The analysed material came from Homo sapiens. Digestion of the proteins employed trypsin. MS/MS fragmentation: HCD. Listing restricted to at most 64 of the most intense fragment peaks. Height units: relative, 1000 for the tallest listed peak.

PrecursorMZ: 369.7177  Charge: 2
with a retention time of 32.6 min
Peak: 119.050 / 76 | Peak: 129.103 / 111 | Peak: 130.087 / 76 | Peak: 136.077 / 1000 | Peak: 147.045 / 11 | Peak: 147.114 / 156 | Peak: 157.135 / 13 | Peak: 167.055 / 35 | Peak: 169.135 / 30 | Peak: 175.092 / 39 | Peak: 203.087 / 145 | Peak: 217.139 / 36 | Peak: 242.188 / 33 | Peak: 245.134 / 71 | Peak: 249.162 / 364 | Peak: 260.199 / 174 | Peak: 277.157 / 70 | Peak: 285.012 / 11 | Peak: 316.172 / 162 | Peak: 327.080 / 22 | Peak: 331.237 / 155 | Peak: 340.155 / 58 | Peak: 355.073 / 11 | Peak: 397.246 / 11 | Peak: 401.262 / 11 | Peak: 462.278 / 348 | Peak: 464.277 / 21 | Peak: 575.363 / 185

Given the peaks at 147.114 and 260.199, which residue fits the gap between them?
A difference of 113.085 is observed; it matches leucine or isoleucine (L/I), residue mass 113.084.

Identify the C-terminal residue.
Lysine, symbol K.

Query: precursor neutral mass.
737.421 Da, found by subtracting 1.00728 from the m/z and multiplying the difference by 2.

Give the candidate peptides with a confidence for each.
YLMALK
Probability: 99%
Other candidates: none in contention

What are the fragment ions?
y1 (147.114), y2 (260.199), y3 (331.237), y4 (462.278), y5 (575.363), b2 (277.157), y1-H2O (129.103), y1-NH3 (130.087), y2-H2O (242.188), a2 (249.162), internal MA-CO (175.092), internal MA (203.087), internal LM-CO (217.139), internal LM (245.134), internal LMA (316.172), imm(Y) (136.077)